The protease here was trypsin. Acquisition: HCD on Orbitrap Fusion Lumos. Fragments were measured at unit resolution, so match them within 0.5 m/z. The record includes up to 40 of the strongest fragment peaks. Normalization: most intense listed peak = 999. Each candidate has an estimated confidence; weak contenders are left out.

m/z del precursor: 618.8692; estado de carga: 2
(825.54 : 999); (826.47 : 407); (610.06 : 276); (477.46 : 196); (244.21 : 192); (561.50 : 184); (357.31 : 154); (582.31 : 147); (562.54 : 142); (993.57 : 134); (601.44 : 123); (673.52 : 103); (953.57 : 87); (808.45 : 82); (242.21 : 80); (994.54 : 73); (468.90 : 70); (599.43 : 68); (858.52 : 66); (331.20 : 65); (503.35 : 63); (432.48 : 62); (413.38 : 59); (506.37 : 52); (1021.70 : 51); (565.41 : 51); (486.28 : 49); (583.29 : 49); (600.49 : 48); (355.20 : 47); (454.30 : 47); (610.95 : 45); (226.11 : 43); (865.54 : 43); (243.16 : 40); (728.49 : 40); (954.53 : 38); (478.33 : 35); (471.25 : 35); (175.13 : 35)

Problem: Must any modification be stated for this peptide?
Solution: Nope.

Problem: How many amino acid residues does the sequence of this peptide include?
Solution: Number of residues: 11.

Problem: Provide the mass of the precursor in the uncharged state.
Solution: 1235.724 Da, i.e. (m/z − 1.00728) × 2.

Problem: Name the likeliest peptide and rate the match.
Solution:
  LGLKPELNQPK: 99%

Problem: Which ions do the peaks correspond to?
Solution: 825.54 y7 | 826.47 y7 M+1 | 610.06 prec-H2O++ | 477.46 y8++ | 244.21 y2 | 582.31 y5-NH3 | 993.57 b9 | 953.57 y8 | 808.45 y7-NH3 | 994.54 b9 M+1 | 599.43 y5 | 413.38 y7++ | 486.28 y4 | 583.29 y5-NH3 M+1 | 355.20 y3-NH3 | 226.11 y2-H2O | 865.54 b8 | 728.49 y6 | 954.53 y8 M+1